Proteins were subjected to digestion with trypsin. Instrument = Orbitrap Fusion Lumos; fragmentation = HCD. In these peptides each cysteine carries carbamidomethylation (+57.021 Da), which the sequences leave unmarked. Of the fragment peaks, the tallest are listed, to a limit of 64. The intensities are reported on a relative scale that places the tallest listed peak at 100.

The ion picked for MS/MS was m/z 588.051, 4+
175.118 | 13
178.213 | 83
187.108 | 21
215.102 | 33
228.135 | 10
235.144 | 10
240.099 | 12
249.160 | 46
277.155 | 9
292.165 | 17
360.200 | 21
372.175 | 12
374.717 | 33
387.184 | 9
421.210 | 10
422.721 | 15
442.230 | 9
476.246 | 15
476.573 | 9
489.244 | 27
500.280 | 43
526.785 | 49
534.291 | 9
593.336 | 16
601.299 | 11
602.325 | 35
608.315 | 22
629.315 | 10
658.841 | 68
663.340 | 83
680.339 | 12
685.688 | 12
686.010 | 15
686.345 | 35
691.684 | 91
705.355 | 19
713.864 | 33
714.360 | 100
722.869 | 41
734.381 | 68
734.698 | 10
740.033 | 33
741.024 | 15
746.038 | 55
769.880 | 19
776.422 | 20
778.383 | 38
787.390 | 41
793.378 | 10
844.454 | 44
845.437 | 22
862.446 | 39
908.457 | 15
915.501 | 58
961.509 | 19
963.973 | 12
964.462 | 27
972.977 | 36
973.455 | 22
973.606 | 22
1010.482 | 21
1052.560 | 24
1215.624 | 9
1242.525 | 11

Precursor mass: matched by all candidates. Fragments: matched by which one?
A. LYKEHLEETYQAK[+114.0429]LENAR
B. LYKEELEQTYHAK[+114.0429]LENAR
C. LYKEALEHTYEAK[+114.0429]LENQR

Chosen: B (LYKEELEQTYHAK[+114.0429]LENAR). Matched b and y ion counts: 12 for A, 20 for B and 7 for C.

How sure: confident
Peak assignments:
| m/z | ion |
|---|---|
| 175.118 | y_1 |
| 360.200 | y_3 |
| 489.244 | y_4 |
| 602.325 | y_5 |
| 915.501 | y_7 |
| 1052.560 | y_8 |
| 526.785 | y_8 2+ |
| 1215.624 | y_9 |
| 608.315 | y_9 2+ |
| 658.841 | y_10 2+ |
| 722.869 | y_11 2+ |
| 787.390 | y_12 2+ |
| 908.457 | y_14 2+ |
| 972.977 | y_15 2+ |
| 691.684 | y_16 3+ |
| 746.038 | y_17 3+ |
| 277.155 | b_2 |
| 534.291 | b_4 |
| 663.340 | b_5 |
| 776.422 | b_6 |
| 713.864 | y_11-H2O 2+ |
| 714.360 | y_11-NH3 2+ |
| 778.383 | y_12-H2O 2+ |
| 963.973 | y_15-H2O 2+ |
| 964.462 | y_15-NH3 2+ |
| 249.160 | a_2 |
| 292.165 | int YK |
| 372.175 | int EEL |
| 387.184 | int KEE |
| 421.210 | int YKE |